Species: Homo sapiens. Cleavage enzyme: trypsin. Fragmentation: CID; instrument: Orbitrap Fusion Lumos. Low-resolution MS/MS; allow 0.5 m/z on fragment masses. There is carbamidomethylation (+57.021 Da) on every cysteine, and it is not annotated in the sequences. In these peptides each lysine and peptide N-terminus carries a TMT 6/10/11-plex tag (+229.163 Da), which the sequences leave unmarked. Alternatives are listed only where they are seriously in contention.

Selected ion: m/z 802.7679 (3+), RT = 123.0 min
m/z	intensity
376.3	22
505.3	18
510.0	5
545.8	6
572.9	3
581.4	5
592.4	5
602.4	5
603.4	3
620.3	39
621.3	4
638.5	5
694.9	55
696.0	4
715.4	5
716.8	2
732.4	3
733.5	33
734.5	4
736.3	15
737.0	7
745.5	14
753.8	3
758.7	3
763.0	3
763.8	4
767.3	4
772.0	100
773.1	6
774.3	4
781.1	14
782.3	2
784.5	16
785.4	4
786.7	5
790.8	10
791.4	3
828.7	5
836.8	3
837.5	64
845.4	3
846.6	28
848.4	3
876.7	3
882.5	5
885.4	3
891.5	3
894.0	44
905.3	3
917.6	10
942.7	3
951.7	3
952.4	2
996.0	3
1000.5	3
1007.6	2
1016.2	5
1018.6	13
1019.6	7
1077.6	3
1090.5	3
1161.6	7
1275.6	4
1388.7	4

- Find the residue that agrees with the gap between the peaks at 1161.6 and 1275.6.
  The peaks are 114.0 apart, matching asparagine (N) with residue mass 114.0.

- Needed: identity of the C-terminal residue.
  Lysine, written K.

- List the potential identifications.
  EEFQQQAANLTAIIDEK
Probability correct: 99%

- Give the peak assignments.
  y1 (376.3), y2 (505.3), b8^2 (581.4), y3-18 (602.4), y3 (620.3), y3 isotope (621.3), b9^2 (638.5), y4 (733.5), y4 isotope (734.5), b11-18^2 (736.3), b11^2 or b4-18 (745.5), y12^2 (758.7), b12-18^2 (772.0), b12^2 (781.1), b13^2 (837.5), y5 (846.6), b5 (891.5), b14^2 (894.0), y6 (917.6), y7 (1018.6), b7 (1090.5), b8 (1161.6), b9 (1275.6), b10 (1388.7)